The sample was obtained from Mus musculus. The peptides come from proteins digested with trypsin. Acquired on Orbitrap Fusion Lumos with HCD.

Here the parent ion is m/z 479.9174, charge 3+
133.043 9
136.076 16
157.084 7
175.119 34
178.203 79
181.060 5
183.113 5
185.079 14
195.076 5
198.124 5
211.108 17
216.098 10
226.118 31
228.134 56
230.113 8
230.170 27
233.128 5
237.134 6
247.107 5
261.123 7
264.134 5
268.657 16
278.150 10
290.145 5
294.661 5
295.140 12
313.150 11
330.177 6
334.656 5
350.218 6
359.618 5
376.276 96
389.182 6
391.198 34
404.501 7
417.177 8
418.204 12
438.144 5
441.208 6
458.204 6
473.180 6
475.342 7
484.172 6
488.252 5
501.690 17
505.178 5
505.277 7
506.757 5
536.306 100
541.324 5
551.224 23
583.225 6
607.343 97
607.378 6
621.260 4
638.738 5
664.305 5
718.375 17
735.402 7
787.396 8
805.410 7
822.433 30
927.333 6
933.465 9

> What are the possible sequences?
VQYPQSQAC(cam)K(tmt) (prob. 0.99)

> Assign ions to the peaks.
536.31 is y2; 607.34 is y3; 376.28 is y1; 228.13 is b2; 391.20 is b3; 226.12 is int(PQ); 822.43 is y5; 230.17 is cleaved tag; 718.38 is y4-NH3; 211.11 is b2-NH3; 136.08 is imm. Y; 268.66 is y2(2+); 295.14 is int(PQS-H2O); 313.15 is int(PQS); 216.10 is int(QS); 133.04 is imm. C(cam); 933.47 is y6-NH3; 261.12 is int(YP); 805.41 is y5-NH3; 735.40 is y4; 389.18 is int(QYP); 441.21 is int(PQSQ); 488.25 is b4; 198.12 is int(PQ-CO); 233.13 is int(YP-CO)

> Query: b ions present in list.
b2, b3 and b4.

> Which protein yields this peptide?
Cytoplasmic dynein 1 heavy chain 1 (Dync1h1, Q9JHU4), residues 623 to 632.